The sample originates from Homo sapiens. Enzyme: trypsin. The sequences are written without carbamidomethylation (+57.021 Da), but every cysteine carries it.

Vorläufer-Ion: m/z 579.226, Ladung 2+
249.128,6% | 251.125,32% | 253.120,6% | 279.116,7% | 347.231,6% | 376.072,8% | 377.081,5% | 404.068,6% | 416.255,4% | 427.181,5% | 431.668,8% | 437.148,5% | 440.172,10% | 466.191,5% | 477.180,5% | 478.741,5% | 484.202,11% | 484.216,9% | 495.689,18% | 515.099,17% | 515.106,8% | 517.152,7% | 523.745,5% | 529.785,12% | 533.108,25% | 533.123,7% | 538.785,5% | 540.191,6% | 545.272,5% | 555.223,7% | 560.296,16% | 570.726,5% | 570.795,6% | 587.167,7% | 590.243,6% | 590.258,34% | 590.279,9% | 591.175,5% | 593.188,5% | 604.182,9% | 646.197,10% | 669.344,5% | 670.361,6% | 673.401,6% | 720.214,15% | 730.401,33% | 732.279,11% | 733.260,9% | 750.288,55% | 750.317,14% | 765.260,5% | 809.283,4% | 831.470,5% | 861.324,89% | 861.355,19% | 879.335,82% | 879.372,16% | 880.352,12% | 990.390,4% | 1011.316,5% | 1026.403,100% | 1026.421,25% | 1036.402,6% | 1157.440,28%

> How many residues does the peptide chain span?
Peptide length = 8 residues.

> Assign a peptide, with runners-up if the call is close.
MFECY(+79.97)LSK, secure, 99%

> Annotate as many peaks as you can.
251.125: a2, 279.116: b2, 347.231: y3, 376.072: int CY(+79.97)-CO, 404.068: int CY(+79.97), 437.148: int FEC, 440.172: y6²⁺, 515.099: int ECY(+79.97)-H2O, 517.152: int CY(+79.97)L, 533.108: int ECY(+79.97), 590.258: y4, 604.182: int CY(+79.97)LS, 646.197: int ECY(+79.97)L, 732.279: y5-H2O, 733.260: y5-NH3, 750.288: y5, 861.324: y6-H2O, 879.335: y6, 1026.403: y7, 1157.440: prec

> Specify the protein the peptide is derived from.
Zinc finger MYM-type protein 2 (ZMYM2, Q9UBW7), residues 1306 to 1313.